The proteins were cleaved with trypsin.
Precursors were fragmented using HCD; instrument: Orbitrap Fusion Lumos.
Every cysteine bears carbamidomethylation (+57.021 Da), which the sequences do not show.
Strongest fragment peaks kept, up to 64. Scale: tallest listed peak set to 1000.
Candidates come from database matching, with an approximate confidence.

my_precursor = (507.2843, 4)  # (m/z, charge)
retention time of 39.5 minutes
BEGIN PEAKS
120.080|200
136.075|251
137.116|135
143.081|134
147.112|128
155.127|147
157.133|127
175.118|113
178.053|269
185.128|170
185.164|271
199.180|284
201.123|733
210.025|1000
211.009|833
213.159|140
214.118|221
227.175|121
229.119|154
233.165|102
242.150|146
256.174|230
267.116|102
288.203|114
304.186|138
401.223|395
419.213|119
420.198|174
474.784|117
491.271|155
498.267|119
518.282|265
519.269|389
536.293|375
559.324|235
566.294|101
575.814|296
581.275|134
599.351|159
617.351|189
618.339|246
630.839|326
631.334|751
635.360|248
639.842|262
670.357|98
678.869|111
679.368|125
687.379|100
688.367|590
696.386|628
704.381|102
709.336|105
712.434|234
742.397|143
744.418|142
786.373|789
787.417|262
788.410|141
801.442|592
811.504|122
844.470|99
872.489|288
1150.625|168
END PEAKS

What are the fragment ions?
y1 at 155.127; y2 at 256.174; y5 at 599.351; y6 at 712.434; y7 at 811.504; y8++ at 474.784; y10 at 1150.625; y10++ at 575.814; y11++ at 639.842; y12++ at 696.386; b5 at 536.293; b6 at 635.360; y1-H2O at 137.116; y11-H2O++ at 630.839; y11-NH3++ at 631.334; y12-H2O++ at 687.379; b3-H2O at 304.186; b4-H2O at 419.213; b4-NH3 at 420.198; b5-H2O at 518.282; b5-NH3 at 519.269; b6-H2O at 617.351; b6-NH3 at 618.339

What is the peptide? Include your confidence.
{"QK[Label:13C(6)15N(2)]GDVVLQSDHVIETLTK[Label:13C(6)15N(2)]": "99%"}